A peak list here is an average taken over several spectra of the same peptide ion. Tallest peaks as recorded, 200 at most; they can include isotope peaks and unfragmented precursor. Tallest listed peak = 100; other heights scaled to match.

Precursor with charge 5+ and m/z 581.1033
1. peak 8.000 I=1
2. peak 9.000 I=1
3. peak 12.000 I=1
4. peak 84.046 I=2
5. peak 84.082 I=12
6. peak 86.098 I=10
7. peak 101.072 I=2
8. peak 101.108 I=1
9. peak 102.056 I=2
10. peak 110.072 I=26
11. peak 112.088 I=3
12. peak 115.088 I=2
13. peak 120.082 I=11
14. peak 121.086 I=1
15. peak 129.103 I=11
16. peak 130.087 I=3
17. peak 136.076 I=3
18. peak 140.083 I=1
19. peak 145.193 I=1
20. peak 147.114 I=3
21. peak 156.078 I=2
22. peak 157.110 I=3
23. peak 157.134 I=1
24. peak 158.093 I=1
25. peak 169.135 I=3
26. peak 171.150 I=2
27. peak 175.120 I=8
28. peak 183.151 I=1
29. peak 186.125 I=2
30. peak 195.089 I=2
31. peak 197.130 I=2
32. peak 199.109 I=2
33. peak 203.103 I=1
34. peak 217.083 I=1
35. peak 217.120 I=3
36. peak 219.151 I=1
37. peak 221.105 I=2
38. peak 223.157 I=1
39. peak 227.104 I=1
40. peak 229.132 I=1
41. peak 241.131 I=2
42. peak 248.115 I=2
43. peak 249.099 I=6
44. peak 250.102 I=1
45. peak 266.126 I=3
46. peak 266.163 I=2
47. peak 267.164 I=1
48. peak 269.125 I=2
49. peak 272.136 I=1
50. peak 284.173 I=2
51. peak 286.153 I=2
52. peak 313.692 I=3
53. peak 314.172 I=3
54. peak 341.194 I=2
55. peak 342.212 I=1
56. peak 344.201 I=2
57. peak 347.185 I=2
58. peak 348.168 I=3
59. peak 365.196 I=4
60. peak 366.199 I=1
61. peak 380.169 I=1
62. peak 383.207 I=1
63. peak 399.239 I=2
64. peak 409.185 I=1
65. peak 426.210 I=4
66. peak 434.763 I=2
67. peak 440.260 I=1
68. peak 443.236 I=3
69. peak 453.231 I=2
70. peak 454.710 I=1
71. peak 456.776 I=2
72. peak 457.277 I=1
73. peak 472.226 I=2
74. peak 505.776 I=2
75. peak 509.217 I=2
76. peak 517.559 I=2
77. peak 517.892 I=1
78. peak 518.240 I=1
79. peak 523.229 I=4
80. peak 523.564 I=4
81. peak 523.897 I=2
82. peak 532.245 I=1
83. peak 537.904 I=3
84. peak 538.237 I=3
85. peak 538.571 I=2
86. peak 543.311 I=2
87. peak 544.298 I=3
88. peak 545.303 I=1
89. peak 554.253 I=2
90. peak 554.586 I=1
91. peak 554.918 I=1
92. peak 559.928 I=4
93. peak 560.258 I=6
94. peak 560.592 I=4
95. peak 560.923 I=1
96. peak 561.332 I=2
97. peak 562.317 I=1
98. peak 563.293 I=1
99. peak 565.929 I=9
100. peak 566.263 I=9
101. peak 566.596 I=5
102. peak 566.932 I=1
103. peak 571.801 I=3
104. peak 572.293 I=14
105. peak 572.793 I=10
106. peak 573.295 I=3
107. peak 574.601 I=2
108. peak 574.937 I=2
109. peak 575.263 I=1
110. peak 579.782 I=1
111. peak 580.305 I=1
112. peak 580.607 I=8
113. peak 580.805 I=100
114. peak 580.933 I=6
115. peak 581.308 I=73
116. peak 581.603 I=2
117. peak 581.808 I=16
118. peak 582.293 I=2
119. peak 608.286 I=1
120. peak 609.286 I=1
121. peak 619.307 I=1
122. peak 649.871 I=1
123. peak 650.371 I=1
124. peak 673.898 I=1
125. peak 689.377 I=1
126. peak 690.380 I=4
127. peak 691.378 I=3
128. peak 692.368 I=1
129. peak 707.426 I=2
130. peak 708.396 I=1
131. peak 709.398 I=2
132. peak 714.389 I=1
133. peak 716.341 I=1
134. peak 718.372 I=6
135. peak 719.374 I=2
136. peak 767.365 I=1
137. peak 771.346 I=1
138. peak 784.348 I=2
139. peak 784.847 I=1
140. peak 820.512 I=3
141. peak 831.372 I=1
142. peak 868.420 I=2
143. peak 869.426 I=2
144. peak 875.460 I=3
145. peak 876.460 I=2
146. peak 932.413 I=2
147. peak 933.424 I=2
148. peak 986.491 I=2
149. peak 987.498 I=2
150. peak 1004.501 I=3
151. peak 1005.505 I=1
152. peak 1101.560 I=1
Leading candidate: HGGQEVYHIHM[Oxidation]HLLGGRPLGPMLAHK
Posterior probability: 0.65
Runners-up: HGGQEVYHIHMHLLGGRPLGPM[Oxidation]LAHK (0.25)
From protein: Purine nucleoside phosphoramidase (hinT, P0ACE7); Taxon: Escherichia coli
Peaks accounted for (top candidate): imm H (110.072) | imm K-17 (84.082) | y1-18 (129.103) | imm L/I (86.098) | y1 (147.114) | imm R-17 (112.088) | y1-17 (130.087) | imm Y (136.076) | imm E-18 (84.046) | b5 (509.217) | y2-18 (266.163) | y2 (284.173) | imm E (102.056) | b2 (195.089) | imm Q (101.072) | y13^2+ (673.898) | imm K (101.108) | b4 (380.169) | b8^2+ (454.710) | b7 (771.346) | b6 (608.286)

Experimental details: The sample analysed here came from Escherichia coli. Fragmented using HCD.